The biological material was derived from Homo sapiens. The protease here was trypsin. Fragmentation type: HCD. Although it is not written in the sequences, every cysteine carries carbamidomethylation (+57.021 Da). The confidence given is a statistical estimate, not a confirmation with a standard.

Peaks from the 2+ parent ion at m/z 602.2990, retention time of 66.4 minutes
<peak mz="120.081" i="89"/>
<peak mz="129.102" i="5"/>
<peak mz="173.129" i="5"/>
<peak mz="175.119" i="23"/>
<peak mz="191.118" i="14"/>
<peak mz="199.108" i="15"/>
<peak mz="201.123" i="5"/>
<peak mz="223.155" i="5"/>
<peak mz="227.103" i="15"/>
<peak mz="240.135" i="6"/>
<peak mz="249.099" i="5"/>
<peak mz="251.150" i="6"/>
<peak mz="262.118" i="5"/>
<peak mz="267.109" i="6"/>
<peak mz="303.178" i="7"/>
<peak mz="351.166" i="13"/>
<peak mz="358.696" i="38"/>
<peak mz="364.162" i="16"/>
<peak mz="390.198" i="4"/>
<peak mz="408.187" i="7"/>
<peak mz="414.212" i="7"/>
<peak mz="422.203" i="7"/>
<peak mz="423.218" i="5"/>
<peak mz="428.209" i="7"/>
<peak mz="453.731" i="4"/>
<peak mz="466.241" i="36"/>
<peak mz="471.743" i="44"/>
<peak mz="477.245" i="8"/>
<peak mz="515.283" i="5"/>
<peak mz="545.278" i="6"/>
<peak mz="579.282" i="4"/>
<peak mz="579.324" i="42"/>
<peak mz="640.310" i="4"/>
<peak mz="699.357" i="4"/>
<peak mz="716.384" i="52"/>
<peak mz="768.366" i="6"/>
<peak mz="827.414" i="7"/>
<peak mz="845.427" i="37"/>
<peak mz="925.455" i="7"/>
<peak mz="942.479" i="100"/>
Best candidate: [Carbamyl]-AFPEHLYQR 99%
PTMs: carbamylation on the N-terminus
Share of listed intensity explained: 87%
Organism: Homo sapiens
Order taken from the database: none
Annotated peaks: [(175.119, "y1"), (303.178, "y2"), (466.241, "y3"), (579.324, "y4"), (716.384, "y5"), (358.696, "y5²⁺"), (845.427, "y6"), (423.218, "y6²⁺"), (942.479, "y7"), (471.743, "y7²⁺"), (545.278, "y8²⁺"), (262.118, "b2"), (699.357, "y5-NH3"), (827.414, "y6-H2O"), (414.212, "y6-H2O²⁺"), (925.455, "y7-NH3"), (199.108, "internal PE-CO"), (223.155, "internal HL-CO"), (227.103, "internal PE"), (249.099, "internal EH-H2O"), (251.150, "internal HL"), (267.109, "internal EH"), (364.162, "internal PEH"), (477.245, "internal PEHL"), (640.310, "internal PEHLY"), (768.366, "internal PEHLYQ"), (120.081, "F immonium")]